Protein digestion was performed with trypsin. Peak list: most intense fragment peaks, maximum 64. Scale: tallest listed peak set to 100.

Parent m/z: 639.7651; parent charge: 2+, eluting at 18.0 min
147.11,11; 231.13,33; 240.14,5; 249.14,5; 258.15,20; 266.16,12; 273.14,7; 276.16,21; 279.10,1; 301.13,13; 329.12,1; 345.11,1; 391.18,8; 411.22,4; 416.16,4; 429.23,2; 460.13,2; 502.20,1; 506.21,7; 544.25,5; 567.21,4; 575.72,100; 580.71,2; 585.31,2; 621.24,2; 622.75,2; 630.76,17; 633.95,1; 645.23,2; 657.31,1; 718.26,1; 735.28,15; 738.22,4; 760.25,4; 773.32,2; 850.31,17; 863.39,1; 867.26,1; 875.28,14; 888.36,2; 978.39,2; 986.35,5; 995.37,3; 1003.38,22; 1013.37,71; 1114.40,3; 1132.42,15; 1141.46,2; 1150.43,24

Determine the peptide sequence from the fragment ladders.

Precursor (2+) at m/z 639.7651: neutral mass 1277.516 Da.

y series, reading in from the C-terminus, initial value water plus a proton (19.018):
y1 147.11: +128.09 = K
y2 276.16: +129.05 = E
y3 391.18: +115.02 = D
y4 506.21: +115.03 = D
y5 621.24: +115.03 = D
y6 735.28: +114.04 = N
y7 850.31: +115.03 = D
y8 1013.37: +163.06 = Y
y9 1150.43: +137.06 = H
End of the y ladder to MH+: 128.09 = K

From a start of one proton (1.007), the b ions read from the N-terminal end:
b2 266.16: +265.15 = maybe H + K; order not shown
b3 429.23: +163.07 = Y
b4 544.25: +115.02 = D
b6 773.32: +229.07 = maybe D + N; order not shown
b7 888.36: +115.04 = D
b8 1003.38: +115.02 = D
b9 1132.42: +129.04 = E
Taking water and the last b ion from MH+ leaves 128.09 = K

Peptide: KHYDNDDDEK | calculated mass: 1277.516 Da.

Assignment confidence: 99%
Fragment matches:
147.11 → y1
249.14 → b2-NH3
258.15 → y2-H2O
266.16 → b2
273.14 → int. HY-CO
276.16 → y2
279.10 → int. YD
301.13 → int. HY
345.11 → int. DND
391.18 → y3
411.22 → b3-H2O
416.16 → int. HYD
429.23 → b3
460.13 → int. DNDD
502.20 → b8(2+)
506.21 → y4
544.25 → b4
567.21 → y9-NH3(2+)
575.72 → y9(2+)
621.24 → y5
630.76 → p-H2O(2+)
718.26 → y6-NH3
735.28 → y6
773.32 → b6
850.31 → y7
888.36 → b7
986.35 → b8-NH3
995.37 → y8-H2O
1003.38 → b8
1013.37 → y8
1114.40 → b9-H2O
1132.42 → b9
1150.43 → y9